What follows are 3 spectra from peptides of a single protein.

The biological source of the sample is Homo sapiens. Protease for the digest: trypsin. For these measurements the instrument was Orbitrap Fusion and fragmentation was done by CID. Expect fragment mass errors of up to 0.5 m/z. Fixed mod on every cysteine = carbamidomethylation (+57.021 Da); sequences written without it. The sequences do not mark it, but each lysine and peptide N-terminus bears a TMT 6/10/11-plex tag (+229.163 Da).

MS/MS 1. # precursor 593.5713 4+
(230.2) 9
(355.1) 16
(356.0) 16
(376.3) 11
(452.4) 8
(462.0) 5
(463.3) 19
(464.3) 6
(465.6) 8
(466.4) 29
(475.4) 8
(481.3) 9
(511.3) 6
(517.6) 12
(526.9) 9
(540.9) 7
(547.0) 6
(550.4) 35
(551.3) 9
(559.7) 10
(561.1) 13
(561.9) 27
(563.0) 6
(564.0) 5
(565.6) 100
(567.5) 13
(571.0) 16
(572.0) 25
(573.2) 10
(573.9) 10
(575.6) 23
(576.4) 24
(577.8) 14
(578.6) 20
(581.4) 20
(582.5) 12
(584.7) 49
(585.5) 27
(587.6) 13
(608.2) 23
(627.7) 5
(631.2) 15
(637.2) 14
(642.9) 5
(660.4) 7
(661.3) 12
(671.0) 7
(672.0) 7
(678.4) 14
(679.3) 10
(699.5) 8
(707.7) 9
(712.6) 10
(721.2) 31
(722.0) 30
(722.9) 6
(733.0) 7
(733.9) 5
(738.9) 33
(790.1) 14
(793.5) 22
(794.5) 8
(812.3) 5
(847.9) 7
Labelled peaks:
| m/z | ion |
|---|---|
| 376.3 | y1 |
| 463.3 | y2 |
| 550.4 | y3 |
| 678.4 | y4 |
| 793.5 | y5 |
| 587.6 | b1 |
| 466.4 | b4²⁺ |
| 671.0 | b9²⁺ |
| 790.1 | b11²⁺ |
| 565.6 | b12³⁺ |
| 660.4 | y4-H2O |
| 721.2 | y12²⁺ or b10²⁺ |
| 464.3 | y2 13C |
| 551.3 | y3 13C |
| 794.5 | y5 13C |
First choice: KSPCPPTGGTHDQSSK - 99%

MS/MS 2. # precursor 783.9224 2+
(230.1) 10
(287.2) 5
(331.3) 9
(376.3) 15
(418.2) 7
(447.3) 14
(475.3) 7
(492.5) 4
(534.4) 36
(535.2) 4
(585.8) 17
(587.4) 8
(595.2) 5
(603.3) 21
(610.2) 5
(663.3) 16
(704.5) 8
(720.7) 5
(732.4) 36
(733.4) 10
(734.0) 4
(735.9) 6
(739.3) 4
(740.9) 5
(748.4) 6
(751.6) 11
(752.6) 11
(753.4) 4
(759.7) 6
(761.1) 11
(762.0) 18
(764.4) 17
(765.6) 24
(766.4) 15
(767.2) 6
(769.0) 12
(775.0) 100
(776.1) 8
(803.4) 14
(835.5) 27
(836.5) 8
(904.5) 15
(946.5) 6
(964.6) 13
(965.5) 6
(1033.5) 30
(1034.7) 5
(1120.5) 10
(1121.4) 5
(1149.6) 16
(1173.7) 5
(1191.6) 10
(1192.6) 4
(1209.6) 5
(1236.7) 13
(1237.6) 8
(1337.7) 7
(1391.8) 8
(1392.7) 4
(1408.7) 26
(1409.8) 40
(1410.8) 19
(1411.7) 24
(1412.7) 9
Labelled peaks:
| m/z | ion |
|---|---|
| 376.3 | y1 |
| 534.4 | y3 |
| 663.3 | y4 |
| 764.4 | y5 |
| 835.5 | y6 |
| 964.6 | y7 |
| 1149.6 | y9 |
| 1236.7 | y10 |
| 331.3 | b1 |
| 475.3 | b3 |
| 603.3 | b4 |
| 732.4 | b5 |
| 803.4 | b6 |
| 904.5 | b7 |
| 1033.5 | b8 |
| 1120.5 | b9 |
| 1191.6 | b10 |
| 946.5 | y7-H2O |
| 1173.7 | b10-H2O |
| 447.3 | y2 or a3 |
| 775.0 | precursor-H2O²⁺ |
| 535.2 | y3 13C |
| 733.4 | b5 13C |
| 836.5 | y6 13C |
| 965.5 | y7 13C |
| 1034.7 | b8 13C |
| 1121.4 | b9 13C |
| 1192.6 | b10 13C |
| 1237.6 | y10 13C |
First choice: TSGQEATESAK - 99%

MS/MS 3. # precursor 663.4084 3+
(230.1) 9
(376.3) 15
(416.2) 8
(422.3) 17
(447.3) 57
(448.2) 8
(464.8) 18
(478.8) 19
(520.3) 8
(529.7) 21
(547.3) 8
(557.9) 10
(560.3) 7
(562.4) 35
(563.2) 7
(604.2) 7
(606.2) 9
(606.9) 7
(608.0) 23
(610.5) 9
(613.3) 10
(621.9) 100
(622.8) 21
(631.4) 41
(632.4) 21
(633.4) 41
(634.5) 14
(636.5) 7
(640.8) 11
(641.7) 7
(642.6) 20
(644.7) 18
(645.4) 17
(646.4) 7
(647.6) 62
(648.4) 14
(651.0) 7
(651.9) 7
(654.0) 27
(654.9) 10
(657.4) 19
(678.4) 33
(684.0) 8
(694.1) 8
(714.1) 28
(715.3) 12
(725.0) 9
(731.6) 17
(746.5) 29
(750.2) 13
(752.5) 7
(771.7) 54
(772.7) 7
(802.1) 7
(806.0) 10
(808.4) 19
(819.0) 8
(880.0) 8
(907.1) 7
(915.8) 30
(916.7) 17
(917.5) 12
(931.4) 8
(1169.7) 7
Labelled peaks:
| m/z | ion |
|---|---|
| 376.3 | y1 |
| 447.3 | y2 |
| 562.4 | y3 |
| 633.4 | y4 |
| 746.5 | y5 |
| 931.4 | y7 |
| 715.3 | b2 |
| 422.3 | b3²⁺ |
| 478.8 | b4²⁺ |
| 529.7 | b5²⁺ |
| 557.9 | b6²⁺ |
| 621.9 | b7²⁺ |
| 678.4 | b8²⁺ |
| 714.1 | b9²⁺ |
| 771.7 | b10²⁺ |
| 448.2 | y2 13C |
| 563.2 | y3 13C |
| 634.5 | y4 13C |
First choice: KQQLTGQLADAK - 99%

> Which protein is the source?
Protein Shroom4 (SHROOM4, Q9ULL8).

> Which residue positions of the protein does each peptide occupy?
KSPCPPTGGTHDQSSK (458-473), TSGQEATESAK (1244-1254), KQQLTGQLADAK (1411-1422).

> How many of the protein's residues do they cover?
39/1493 residues (3%).